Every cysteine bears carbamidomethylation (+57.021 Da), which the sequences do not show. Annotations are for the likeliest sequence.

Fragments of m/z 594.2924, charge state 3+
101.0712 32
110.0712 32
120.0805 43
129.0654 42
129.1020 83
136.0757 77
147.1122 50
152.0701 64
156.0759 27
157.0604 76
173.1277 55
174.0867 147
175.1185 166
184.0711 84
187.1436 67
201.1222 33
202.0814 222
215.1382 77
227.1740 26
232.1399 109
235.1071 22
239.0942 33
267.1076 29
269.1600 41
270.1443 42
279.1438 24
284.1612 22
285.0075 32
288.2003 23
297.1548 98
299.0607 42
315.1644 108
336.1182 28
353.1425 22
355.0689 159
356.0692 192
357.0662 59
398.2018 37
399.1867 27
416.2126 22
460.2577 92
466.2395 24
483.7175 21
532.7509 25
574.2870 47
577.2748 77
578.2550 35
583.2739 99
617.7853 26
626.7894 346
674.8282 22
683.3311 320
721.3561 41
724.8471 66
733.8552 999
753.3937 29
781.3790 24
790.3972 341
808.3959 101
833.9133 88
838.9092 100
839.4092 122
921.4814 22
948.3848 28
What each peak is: int(SI-CO) (173.1277) | a2 (174.0867) | y1 (175.1185) | b2-H2O (184.0711) | int(IT-CO) (187.1436) | int(SI) (201.1222) | b2 (202.0814) | int(IT) (215.1382) | y4-H2O++ (279.1438) | b3-H2O (297.1548) | b3 (315.1644) | b4-H2O (398.2018) | b4-NH3 (399.1867) | b4 (416.2126) | y3 (460.2577) | y9++ (532.7509) | y10++ (583.2739) | y11-H2O++ (617.7853) | y11++ (626.7894) | y12++ (683.3311) | y13-H2O++ (724.8471) | y13++ (733.8552) | y14++ (790.3972) | y15++ (833.9133)
Candidate: NSITLSTVSSESDRER [0.99]
Theoretical neutral mass: 1779.8599 Da | Precursor mass error: -2.5 ppm | Matched intensity: 63% | Backbone bonds with an ion: 9 of 15 | Neutral mass: 1779.855 Da | Stretches of unproven order: V8-D13, R14-E15

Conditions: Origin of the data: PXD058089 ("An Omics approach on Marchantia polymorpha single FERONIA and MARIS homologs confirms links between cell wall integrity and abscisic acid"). Derived from Marchantia polymorpha. Recorded for this sample: run type: fraction series; material: thallus with rhizoids; pooled conditions: Tak-1, Tak-2, Mpfer-1, Mpmri-1; extract: strong cation exchange fractionation; fraction: SCX fraction 8. The proteins had been digested by trypsin. Mass spectrometer Q Exactive Plus, fragmentation HCD.